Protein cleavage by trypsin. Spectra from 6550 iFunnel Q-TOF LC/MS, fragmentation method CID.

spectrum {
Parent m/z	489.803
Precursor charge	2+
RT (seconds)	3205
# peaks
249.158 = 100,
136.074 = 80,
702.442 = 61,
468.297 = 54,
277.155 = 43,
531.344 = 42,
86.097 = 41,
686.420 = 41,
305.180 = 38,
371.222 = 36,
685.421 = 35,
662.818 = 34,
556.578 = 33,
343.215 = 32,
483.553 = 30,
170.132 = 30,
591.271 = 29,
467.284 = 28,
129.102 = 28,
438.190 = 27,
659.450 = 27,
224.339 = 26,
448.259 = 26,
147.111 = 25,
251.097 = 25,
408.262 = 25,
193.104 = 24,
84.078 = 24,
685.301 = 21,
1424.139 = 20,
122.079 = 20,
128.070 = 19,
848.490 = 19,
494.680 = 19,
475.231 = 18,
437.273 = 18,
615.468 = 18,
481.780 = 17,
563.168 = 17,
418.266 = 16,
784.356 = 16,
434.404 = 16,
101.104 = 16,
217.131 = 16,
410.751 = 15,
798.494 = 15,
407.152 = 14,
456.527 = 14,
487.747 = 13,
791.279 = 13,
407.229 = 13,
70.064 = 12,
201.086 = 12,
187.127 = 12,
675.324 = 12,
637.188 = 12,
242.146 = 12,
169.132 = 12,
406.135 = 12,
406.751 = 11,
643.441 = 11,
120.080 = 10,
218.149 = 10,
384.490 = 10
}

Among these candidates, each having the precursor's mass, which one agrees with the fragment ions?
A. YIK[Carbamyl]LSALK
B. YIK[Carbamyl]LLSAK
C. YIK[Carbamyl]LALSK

YIK[Carbamyl]LLSAK, listed as B.

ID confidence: 0.90
Identified fragments: 147.111 -> y1; 218.149 -> y2; 305.180 -> y3; 418.266 -> y4; 531.344 -> y5; 702.442 -> y6; 277.155 -> b2; 448.259 -> b3; 129.102 -> y1-H2O; 685.421 -> y6-NH3; 343.215 -> y6-NH3 2+; 798.494 -> y7-NH3; 249.158 -> a2; 86.097 -> imm(L/I); 136.074 -> imm(Y)